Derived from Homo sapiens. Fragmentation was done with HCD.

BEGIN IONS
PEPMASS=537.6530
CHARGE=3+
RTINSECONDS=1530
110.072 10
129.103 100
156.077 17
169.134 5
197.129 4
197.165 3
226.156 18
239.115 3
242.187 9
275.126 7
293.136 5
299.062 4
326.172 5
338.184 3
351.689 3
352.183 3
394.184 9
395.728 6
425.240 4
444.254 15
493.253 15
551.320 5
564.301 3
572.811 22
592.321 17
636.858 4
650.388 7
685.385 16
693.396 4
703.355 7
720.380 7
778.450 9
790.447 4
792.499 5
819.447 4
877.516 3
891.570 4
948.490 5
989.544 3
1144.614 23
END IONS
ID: IKPKPVEVQVVTHH
Match probability: 0.99
Modifications: none
Monoisotopic mass: 1609.9304 Da
Precursor error: +4.2 ppm
Explained intensity: 62%
Bonds covered: 11 of 13
Source protein: Actin-related protein 3B (ACTR3B, Q9P1U1)
Position in protein: 358-371
Organism: Homo sapiens
Measured neutral mass: 1609.937 Da
Residues whose order the peaks leave open: I1-K2, P5-V6
Ions assigned: y10 (1144.614), y10^2 (572.811), internal KP (226.156), y1 (156.077), y5 (592.321), y12^2 (685.385), y4 (493.253), Imm-H (110.072), y3 (394.184), b2 (242.187), internal PKPVEV (650.388), y2-H2O (275.126), y6 (720.380), y6-NH3 (703.355), y8 (948.490), internal PVE (326.172), internal PKPVE (551.320), internal PV-CO (169.134), b7 (792.499), y2 (293.136), y7 (819.447), internal PV (197.129), y11^2 (636.858), internal PVEV (425.240), b8 (891.570), y6-H2O^2 (351.689), y6-NH3^2 (352.183), internal TH (239.115), y10-NH3^2 (564.301), internal VTH (338.184)